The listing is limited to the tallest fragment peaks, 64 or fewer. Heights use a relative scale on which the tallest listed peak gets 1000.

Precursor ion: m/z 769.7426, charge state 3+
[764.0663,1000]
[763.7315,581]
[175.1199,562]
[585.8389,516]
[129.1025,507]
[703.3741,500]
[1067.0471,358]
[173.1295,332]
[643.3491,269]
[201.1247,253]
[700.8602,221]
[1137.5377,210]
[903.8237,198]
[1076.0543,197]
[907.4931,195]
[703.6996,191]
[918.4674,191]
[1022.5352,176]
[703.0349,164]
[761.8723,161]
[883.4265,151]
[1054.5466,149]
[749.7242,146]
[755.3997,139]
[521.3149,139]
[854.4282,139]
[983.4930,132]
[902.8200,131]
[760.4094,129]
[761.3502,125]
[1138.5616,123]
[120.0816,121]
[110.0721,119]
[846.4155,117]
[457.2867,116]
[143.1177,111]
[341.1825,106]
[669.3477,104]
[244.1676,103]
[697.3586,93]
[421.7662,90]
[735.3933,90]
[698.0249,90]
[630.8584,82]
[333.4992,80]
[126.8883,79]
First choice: SLTGIKAVDDDEQAGIEIVRR with a sodium ion in place of a proton (+21.982 Da); the site is not settled
Certainty: probable
Protein match: Chaperonin GroEL (groL, A0A4V0YRB5)
Location: 425-445
Fragment ions: {"p-NH3 3+": 764.0663, "p-H2O 3+": 763.7315, "y1": 175.1199, "y10 2+": 585.8389, "b20 2+": 1067.0471, "a2": 173.1295, "y11 2+": 643.3491, "b2": 201.1247, "y12 2+": 700.8602, "b11": 1137.5377, "b9": 907.4931, "y16 2+": 918.4674, "y19 3+": 703.0349, "y9 2+": 521.3149, "y15 2+": 854.4282, "y8 2+": 457.2867, "b4-H2O": 341.1825, "y18 3+": 669.3477, "y7 2+": 421.7662}

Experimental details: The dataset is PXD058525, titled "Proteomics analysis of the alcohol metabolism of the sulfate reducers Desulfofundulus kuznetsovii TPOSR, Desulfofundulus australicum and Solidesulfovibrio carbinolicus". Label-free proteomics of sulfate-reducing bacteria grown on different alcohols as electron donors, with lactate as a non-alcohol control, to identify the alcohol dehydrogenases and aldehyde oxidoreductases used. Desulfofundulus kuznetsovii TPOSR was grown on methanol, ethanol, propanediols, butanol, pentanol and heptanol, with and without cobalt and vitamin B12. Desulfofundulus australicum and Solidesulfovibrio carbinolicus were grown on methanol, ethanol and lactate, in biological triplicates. Conditions of this sample: material: cells; genotype: wild type; treatment: electron donor: ethanol; dose: 20 mM; medium: sulfate basal medium with cobalt and vitamin B12; time: mid-exponential phase. Enzymatic digestion was performed using trypsin. The mass spectrometer used was Orbitrap Exploris 480, with HCD as the fragmentation method.